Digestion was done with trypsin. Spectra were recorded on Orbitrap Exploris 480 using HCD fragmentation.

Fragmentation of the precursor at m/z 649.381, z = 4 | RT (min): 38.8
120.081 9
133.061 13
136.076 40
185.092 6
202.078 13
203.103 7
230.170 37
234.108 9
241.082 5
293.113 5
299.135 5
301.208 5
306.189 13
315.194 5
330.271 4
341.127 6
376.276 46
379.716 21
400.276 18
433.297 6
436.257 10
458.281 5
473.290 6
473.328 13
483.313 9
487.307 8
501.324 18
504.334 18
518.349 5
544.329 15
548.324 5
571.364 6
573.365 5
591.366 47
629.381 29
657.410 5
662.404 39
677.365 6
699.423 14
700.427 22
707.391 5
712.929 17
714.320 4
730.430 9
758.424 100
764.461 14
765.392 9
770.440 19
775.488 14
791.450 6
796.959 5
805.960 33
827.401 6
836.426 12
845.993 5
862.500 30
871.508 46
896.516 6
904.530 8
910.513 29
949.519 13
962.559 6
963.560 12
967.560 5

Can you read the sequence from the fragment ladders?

The precursor, m/z 649.381 with charge state 4+, has neutral mass 2593.495 Da.

y ladder as read from the C-terminus, with water plus a proton (19.018) as the base:
y1 376.276: +357.258 = K(+229.16)
y2 504.334: +128.058 = Q
y3 591.366: +87.032 = S
y4 662.404: +71.038 = A
y5 775.488: +113.084 = L/I
y6 904.530: +129.042 = E
Subtract the last y ion from the whole peptide (MH+): 1689.97 = a stretch of undetermined residues

b-ion series, N-terminus onward, starting at 1.007 (a proton):
b1 301.208: +300.201 = A with the terminal +229.16
b2 400.276: +99.068 = V
b3 501.324: +101.048 = T
b4 629.381: +128.057 = Q
b5 758.424: +129.043 = E
b6 871.508: +113.084 = L/I

The complement of y 904.530 lies 819.47 from b 871.508: a stretch of undetermined residues

That gives [TMT6plex]-AVTQEL(819.47 Da)ELASQK[TMT6plex]; these steps do not settle the rest. L stands for leucine or isoleucine, which have the same mass.

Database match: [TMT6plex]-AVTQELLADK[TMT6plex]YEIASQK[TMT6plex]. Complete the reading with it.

The gap of 819.47 is LADK[TMT6plex]Y, calculated 819.469.
Its calculated mass is 2593.494 Da, and the precursor gives 2593.495.

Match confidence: almost certain
Fragment matches: 758.42 = b5; 591.37 = y3; 376.28 = y1; 871.51 = b6; 136.08 = immonium Y; 662.40 = y4; 230.17 = cleaved tag; 805.96 = y10++; 862.50 = y11++; 629.38 = b4; 910.51 = b12++; 770.44 = y9++; 504.33 = y2; 400.28 = b2; 501.32 = b3; 712.93 = y8++; 544.33 = ADK[TMT6plex] internal; 775.49 = y5; 764.46 = b10++; 473.33 = a3; 483.31 = b3-H2O; 730.43 = a5; 904.53 = y6; 487.31 = y2-NH3; 473.29 = DK[TMT6plex] internal; 301.21 = b1; 845.99 = b11++; 657.41 = LADK[TMT6plex] internal; 967.56 = b7-NH3; 293.11 = YE internal; 796.96 = y10-H2O++; 707.39 = ADK[TMT6plex]Y internal